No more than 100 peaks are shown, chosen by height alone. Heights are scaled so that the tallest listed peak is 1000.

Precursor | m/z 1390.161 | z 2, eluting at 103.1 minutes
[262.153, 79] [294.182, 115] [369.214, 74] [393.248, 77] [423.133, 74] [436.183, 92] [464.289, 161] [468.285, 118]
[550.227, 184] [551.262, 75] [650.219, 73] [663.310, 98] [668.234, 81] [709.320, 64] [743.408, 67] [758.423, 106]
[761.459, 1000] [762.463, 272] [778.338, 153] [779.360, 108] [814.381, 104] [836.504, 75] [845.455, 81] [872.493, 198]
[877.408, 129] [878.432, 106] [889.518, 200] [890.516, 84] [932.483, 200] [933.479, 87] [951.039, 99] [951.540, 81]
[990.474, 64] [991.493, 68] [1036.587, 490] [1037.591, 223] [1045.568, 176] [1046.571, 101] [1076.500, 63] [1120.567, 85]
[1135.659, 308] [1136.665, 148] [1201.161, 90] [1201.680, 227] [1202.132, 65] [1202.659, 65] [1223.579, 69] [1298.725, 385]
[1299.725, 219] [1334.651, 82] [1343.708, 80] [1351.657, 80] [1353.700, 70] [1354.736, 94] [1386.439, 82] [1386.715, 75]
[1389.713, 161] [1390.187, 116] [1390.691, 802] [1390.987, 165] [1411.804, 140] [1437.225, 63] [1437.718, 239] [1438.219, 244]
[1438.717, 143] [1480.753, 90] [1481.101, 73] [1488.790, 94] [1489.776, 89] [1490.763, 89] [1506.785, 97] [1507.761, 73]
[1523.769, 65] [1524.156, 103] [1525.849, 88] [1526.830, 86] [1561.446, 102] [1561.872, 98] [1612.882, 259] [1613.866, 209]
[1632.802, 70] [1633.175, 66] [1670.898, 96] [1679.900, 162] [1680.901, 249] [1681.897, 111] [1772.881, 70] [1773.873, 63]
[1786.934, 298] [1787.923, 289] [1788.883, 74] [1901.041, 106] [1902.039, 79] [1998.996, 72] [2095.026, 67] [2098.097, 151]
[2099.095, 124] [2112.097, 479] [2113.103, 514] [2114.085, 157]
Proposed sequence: FDC[Carbamidomethyl]SSAPDIC[Propionamide]SNLYVFQPSLAVFK [90%]
Modified residues: carbamidomethylation on C3 and propionamide on C10; Formula: C126H187N29O38S2; Share of listed intensity explained: 43%; Bonds covered: 14 of 23; Precursor neutral mass: 2778.307 Da; Residues the ladder does not order: F1-C3, S4-A6, P7-I9, P18-L20, F23-K24
Peaks accounted for: {"294.182": "y2", "369.214": "int PSLA", "393.248": "y3", "423.133": "b3", "464.289": "y4", "468.285": "int PSLAV", "650.219": "b6-H2O", "668.234": "b6", "761.459": "y7", "762.463": "y7 isotope", "872.493": "y8-NH3", "889.518": "y8", "890.516": "y8 isotope", "1036.587": "y9", "1037.591": "y9 isotope", "1135.659": "y10", "1136.665": "y10 isotope", "1298.725": "y11", "1299.725": "y11 isotope", "1411.804": "y12", "1525.849": "y13", "1612.882": "y14", "1786.934": "y15", "1787.923": "y15 isotope", "2112.097": "y18", "2113.103": "y18 isotope"}

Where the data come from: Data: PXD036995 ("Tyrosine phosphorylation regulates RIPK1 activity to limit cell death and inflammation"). The sample derives from Homo sapiens. Conditions of this sample: strain: HEK293T; material: cells; genotype: overexpression of Flag-tagged human RIPK1; treatment: anti-Flag pull-down of Flag-RIPK1; extract: anti-Flag immunoprecipitate, in-gel tryptic digest. For digestion, trypsin was used. Fragmentation: HCD; instrument: Orbitrap Fusion.